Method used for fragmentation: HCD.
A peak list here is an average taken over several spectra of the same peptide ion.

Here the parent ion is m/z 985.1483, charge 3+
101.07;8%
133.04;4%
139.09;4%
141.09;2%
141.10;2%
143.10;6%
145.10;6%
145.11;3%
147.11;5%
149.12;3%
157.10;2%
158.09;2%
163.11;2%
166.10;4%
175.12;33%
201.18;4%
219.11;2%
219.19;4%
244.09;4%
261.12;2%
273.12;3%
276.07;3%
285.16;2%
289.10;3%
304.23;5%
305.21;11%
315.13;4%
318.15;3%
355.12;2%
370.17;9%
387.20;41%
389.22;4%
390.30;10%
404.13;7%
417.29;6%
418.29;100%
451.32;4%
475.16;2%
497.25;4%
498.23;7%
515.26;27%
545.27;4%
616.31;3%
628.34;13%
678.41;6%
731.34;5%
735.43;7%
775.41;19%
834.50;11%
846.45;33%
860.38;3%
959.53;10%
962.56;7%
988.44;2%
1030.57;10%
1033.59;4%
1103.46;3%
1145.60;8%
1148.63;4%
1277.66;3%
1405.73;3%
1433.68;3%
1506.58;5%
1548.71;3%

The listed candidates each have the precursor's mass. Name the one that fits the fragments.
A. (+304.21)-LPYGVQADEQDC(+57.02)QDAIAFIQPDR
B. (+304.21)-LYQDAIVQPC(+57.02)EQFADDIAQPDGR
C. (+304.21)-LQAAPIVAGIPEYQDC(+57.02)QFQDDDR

Select A ((+304.21)-LPYGVQADEQDC(+57.02)QDAIAFIQPDR). Ion matches (b and y): 20 for A, 3 for B and 2 for C.

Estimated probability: 99%
Marked peaks: y1 at 175.12; y3 at 387.20; y4 at 515.26; y5 at 628.34; y6 at 775.41; y7 at 846.45; y8 at 959.53; y9 at 1030.57; y10 at 1145.60; y12 at 1433.68; y13 at 1548.71; b1 at 418.29; b3 at 678.41; b4 at 735.43; b5 at 834.50; b6 at 962.56; b7 at 1033.59; b8 at 1148.63; b9 at 1277.66; b10 at 1405.73; y1-NH3 at 158.09; y2-NH3 at 273.12; y3-NH3 at 370.17; y4-H2O at 497.25; y4-NH3 at 498.23; a1 at 390.30; int(GV) at 157.10; int(AF) at 219.11; int(QD) at 244.09; int(PY) at 261.12; int(DC(+57.02)) at 276.07; int(GVQ) at 285.16; int(C(+57.02)Q) at 289.10; int(QAD) at 315.13; int(PYG) at 318.15; int(FIQ) at 389.22; int(QDC(+57.02)) at 404.13; int(C(+57.02)QDA) at 475.16; int(PYGVQ) at 545.27; int(PYGVQA) at 616.31; immonium Q at 101.07; immonium C(cam) at 133.04; tag ion at 305.21